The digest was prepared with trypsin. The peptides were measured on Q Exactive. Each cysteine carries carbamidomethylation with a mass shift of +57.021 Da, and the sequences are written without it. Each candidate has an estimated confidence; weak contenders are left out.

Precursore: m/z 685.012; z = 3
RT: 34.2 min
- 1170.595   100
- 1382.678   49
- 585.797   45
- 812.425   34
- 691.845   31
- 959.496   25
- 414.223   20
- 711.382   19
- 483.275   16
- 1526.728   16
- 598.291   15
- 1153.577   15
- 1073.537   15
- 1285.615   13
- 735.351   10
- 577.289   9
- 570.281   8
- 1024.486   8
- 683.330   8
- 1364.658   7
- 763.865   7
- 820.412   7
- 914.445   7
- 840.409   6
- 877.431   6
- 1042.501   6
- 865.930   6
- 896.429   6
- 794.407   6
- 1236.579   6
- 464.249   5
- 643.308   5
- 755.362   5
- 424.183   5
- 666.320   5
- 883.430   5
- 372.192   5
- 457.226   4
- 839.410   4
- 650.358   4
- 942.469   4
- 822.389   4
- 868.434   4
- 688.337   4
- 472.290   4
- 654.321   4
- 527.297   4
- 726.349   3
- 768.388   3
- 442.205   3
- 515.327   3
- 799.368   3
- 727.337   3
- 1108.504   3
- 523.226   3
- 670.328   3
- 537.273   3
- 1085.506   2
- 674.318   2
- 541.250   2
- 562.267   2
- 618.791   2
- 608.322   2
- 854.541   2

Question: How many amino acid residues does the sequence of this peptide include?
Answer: The peptide has 18 residues.

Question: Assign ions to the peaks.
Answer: [(424.183, "internal-PDPN"), (483.275, "y4"), (527.297, "b4"), (537.273, "y9^2+"), (577.289, "y10-NH3^2+"), (585.797, "y10^2+"), (598.291, "y5"), (643.308, "y11^2+"), (654.321, "b6-NH3"), (683.330, "y12-NH3^2+"), (691.845, "y12^2+"), (711.382, "y6"), (726.349, "y13-H2O^2+"), (735.351, "y13^2+"), (755.362, "y14-NH3^2+"), (763.865, "y14^2+"), (794.407, "y7-H2O"), (812.425, "y7"), (820.412, "y15^2+"), (868.434, "y16-H2O^2+"), (877.431, "y16^2+"), (883.430, "b8"), (942.469, "y8-NH3"), (959.496, "y8"), (1073.537, "y9"), (1153.577, "y10-NH3"), (1170.595, "y10"), (1285.615, "y11"), (1364.658, "y12-H2O"), (1382.678, "y12"), (1526.728, "y14")]

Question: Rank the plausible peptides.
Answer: IWNLGSPDPNFTLDAHQK
Estimated confidence: 99%
Competing matches: none in contention

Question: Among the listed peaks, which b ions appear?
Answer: b4 and b8.

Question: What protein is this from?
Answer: Coatomer subunit beta'-2 (At1g52360, Q9C827), residues 169 to 186 (other genes whose proteins hold it: 6).

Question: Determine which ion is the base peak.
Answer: The peak at m/z 1170.595 is y10: the last 10 residues (PNFTLDAHQK), charge 1+.